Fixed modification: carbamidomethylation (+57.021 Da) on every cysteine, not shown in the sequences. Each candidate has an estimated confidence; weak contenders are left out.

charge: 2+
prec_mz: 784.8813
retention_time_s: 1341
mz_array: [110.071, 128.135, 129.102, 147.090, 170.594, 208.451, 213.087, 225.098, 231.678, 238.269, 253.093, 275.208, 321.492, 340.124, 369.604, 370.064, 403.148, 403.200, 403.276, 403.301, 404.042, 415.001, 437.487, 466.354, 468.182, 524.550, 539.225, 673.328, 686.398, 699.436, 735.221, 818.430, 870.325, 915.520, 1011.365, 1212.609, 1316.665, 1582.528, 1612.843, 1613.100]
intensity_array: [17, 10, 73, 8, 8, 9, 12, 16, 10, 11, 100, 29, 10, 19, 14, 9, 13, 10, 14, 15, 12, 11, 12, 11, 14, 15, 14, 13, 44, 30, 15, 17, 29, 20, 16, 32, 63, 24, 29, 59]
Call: DHSQADSEPDVIKK
Estimated confidence: confident
Modified residues: none | Molecular formula: C65H105N19O26 | Theoretical neutral mass: 1567.7478 Da | Explained intensity: 54% | Backbone bonds with an ion: 7 of 13 | Precursor neutral mass: 1567.748 Da
Annotation:
110.07: imm(H)
129.10: y1-H2O
213.09: int(PD)
225.10: a2
253.09: b2
275.21: y2
340.12: b3
403.15: int(ADSE)
468.18: b4
539.23: b5
699.44: y6
870.33: b8
915.52: y8
1212.61: y11-NH3
1316.67: y12

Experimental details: Sample organism: Schistosoma mansoni. Sample details: material: esophageal fragment of adult worm; time: adult, 45 days after mouse infection. Protein digestion was performed with trypsin. The mass spectrometer used for acquisition was Q Exactive HF.